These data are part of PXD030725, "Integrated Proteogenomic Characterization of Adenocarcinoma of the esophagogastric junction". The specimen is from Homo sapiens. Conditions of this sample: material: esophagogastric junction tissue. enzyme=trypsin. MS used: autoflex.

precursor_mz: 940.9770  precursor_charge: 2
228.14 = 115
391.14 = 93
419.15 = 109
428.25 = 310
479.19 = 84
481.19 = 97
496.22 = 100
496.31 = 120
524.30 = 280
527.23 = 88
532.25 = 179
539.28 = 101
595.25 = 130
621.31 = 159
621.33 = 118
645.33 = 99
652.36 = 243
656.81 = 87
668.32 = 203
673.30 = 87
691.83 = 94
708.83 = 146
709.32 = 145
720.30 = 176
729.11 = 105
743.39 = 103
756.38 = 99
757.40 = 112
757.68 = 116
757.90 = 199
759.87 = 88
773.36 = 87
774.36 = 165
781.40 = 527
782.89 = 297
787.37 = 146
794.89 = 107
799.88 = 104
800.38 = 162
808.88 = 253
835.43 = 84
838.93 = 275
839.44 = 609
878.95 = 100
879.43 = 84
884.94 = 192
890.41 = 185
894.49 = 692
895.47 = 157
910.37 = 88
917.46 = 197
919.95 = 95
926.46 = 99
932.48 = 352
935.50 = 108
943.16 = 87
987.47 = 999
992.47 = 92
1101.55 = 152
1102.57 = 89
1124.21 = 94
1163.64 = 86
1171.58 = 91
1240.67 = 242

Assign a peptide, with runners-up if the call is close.
LPAELQELPGLSHQYW
Confidence in the match: 0.99

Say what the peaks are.
y3-NH3	479.19
y3	496.22
b5	524.30
int. PAELQ	539.28
b6	652.36
int. PAELQE	668.32
y5	720.30
b14^2+	757.40
b14^2+ 13C	757.90
b7	781.40
b15^2+	838.93
y7	890.41
b8	894.49
y8	987.47

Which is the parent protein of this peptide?
DNA repair nuclease/redox regulator APEX1 (APEX1, P27695), residues 104 to 119.

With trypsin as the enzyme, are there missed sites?
No.

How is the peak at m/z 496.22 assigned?
The ion at m/z 496.22 is y3, corresponding to the last 3 residues (QYW), charge 1+.

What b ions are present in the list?
b5, b6, b7, b8, b14 and b15.